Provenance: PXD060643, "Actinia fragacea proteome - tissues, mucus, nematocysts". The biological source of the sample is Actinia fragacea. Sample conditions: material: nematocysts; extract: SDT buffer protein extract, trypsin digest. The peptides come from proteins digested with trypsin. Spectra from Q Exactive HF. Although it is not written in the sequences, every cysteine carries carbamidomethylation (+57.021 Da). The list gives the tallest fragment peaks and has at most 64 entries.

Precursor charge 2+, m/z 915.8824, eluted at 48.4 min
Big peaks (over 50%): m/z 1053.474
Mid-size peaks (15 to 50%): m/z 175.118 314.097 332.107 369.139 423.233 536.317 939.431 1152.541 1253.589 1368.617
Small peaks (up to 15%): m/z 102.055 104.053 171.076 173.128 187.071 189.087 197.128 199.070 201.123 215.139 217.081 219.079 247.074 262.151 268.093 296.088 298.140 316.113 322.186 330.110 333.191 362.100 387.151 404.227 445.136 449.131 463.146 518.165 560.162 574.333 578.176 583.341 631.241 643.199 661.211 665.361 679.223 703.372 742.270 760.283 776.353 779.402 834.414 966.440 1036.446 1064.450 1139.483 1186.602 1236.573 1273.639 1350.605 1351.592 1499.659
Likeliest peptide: ESDMDTVNCNEITFR
Probability: 99%
Competing matches: none
PTMs: only the fixed ones
Calculated monoisotopic mass: 1829.7560 Da
Error: -3.1 ppm
Intensity explained: 76%
Backbone bonds with an ion: 13 of 14
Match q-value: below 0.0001
Peaks accounted for:
y1 +R	175.118
y2 +F	322.186
y3 +T	423.233
y4 +I	536.317
y5 +E	665.361
y6 +N	779.402
y7 +C	939.431
y8 +N	1053.474
y9 +V	1152.541
y10 +T	1253.589
y11 +D	1368.617
y12 +M	1499.659
b2 +ES	217.081
b3 +D	332.107
b4 +M	463.146
b5 +D	578.176
b6 +T	679.223
y8-NH3	1036.446
y10-NH3	1236.573
y11-H2O	1350.605
y11-NH3	1351.592
b2-H2O	199.070
b3-H2O	314.097
b4-H2O	445.136
b5-H2O	560.162
b6-H2O	661.211
b7-H2O	760.283
a1	102.055
a2	189.087
internal-TV-CO	173.128
internal-IT-H2O	197.128
internal-TV	201.123
internal-IT	215.139
internal-DM-CO	219.079
internal-DM	247.074
internal-DMD	362.100
internal-SDMD	449.131
internal-NCNE	518.165
immonium M	104.053